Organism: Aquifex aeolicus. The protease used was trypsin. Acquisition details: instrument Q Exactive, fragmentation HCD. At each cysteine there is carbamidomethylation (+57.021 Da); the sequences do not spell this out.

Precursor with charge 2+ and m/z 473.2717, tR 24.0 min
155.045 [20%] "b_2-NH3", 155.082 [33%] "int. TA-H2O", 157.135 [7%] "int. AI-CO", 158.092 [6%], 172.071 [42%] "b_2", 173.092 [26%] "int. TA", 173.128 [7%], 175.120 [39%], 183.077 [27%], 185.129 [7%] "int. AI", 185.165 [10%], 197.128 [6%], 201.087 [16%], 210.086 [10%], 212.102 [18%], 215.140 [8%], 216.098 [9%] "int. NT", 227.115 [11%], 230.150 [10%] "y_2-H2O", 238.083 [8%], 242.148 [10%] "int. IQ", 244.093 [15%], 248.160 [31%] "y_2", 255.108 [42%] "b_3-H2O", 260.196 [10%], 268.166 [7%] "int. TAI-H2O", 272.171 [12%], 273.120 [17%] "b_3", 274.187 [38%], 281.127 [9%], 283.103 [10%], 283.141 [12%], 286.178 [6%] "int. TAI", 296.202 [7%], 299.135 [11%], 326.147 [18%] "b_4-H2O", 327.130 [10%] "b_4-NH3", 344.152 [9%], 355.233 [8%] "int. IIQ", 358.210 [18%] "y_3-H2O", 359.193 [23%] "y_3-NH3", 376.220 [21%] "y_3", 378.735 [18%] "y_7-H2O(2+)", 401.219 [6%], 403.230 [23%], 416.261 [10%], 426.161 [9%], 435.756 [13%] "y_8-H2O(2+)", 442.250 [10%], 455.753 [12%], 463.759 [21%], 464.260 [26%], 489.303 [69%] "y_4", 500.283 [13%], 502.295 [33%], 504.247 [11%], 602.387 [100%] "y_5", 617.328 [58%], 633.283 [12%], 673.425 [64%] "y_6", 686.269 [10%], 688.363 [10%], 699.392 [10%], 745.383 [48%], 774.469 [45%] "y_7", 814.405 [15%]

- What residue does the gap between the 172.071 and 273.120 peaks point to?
  The gap comes to 101.049. The residue that fits is threonine (T), residue mass 101.048.

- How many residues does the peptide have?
  The peptide is 9 residues long.

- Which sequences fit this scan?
  GNTAIIQTK (firm, 99%)

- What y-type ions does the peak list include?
  y2, y3, y4, y5, y6 and y7.

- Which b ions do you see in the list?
  b2 and b3.

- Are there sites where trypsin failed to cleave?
  Zero.